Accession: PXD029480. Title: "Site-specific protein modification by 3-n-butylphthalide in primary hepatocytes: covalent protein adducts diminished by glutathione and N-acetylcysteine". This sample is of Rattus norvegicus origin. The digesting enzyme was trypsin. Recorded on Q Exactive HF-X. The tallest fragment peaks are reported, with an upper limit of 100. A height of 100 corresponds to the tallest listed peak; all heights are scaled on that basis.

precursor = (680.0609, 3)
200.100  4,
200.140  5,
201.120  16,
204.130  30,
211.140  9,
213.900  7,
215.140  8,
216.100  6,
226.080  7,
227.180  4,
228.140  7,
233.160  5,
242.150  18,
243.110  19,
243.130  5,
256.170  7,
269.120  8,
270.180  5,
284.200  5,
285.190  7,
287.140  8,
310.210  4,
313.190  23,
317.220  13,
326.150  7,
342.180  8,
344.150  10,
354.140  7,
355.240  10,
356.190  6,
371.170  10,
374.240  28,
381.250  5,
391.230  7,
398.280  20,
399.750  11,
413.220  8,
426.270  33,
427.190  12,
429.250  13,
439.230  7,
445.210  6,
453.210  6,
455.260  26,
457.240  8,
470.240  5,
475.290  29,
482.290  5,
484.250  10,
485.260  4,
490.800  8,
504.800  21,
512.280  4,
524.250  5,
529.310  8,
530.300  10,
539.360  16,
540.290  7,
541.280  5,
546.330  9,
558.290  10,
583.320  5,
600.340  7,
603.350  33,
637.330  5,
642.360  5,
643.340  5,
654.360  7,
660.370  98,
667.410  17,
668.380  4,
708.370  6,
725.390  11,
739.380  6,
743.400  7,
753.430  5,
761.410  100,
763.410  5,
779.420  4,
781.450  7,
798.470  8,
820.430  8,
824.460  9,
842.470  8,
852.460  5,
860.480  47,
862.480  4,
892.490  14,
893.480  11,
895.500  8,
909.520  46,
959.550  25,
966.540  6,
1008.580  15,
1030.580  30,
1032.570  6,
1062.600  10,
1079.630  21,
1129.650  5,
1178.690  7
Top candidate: LAAGLLQNQVAVVTGGATGIGK 99%
Calculated mass: 2037.1582 Da
Precursor mass error: +1.3 ppm
Backbone bonds with an ion: 17 of 21
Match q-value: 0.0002
From protein: Peroxisomal trans-2-enoyl-CoA reductase (Pecr, Q9WVK3)
Neutral mass: 2037.161 Da
Stretches of unproven order: L1-A3, I20-K22
What each peak is: {"317.220": "y3", "374.240": "y4", "475.290": "y5", "546.330": "y6", "603.350": "y7", "660.370": "y8", "761.410": "y9", "860.480": "y10", "959.550": "y11", "1030.580": "y12", "1129.650": "y13", "256.170": "b3", "313.190": "b4", "426.270": "b5", "539.360": "b6", "667.410": "b7", "781.450": "b8", "909.520": "b9", "1008.580": "b10", "1079.630": "b11", "1178.690": "b12", "642.360": "y8-H2O", "643.340": "y8-NH3", "743.400": "y9-H2O", "842.470": "y10-H2O", "892.490": "b9-NH3", "1062.600": "b11-NH3", "285.190": "a4", "216.100": "internal TGG", "242.150": "internal LQ", "243.110": "internal QN", "270.180": "internal VAV", "342.180": "internal NQV", "356.190": "internal LQN", "371.170": "internal QNQ", "484.250": "internal LQNQ"}